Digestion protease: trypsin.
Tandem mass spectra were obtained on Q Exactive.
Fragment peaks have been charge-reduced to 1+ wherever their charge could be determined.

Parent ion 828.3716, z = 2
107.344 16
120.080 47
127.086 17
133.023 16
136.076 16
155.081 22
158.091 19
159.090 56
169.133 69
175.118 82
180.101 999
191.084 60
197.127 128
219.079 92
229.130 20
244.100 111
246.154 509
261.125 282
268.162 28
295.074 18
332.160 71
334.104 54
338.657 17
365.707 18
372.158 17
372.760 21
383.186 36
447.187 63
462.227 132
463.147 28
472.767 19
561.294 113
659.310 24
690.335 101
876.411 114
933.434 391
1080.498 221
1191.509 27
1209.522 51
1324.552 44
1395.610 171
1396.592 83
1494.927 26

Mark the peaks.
{"175.12": "y1", "246.15": "y2", "462.23": "y4", "561.29": "y5", "690.34": "y6", "876.41": "y7", "933.43": "y8", "158.09": "y1-NH3", "229.13": "y2-NH3", "136.08": "imm. Y", "159.09": "imm. W"}

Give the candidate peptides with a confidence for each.
IMADEYGWEVTDAR
Conf.: almost certain
Lower-ranked matches: nothing close

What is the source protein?
Elongation factor 2 (DASC09_040460, A0AAV5QQ82, Saccharomycopsis crataegensis), residues 618 to 631.

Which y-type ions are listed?
y1, y2, y4, y5, y6, y7 and y8.

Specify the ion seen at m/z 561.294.
The ion y5 gives the peak at m/z 561.294; it corresponds to the last 5 residues (VTDAR), charge 1+.

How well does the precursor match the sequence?
Calculation gives m/z 828.3721, hence an error of -0.6 ppm.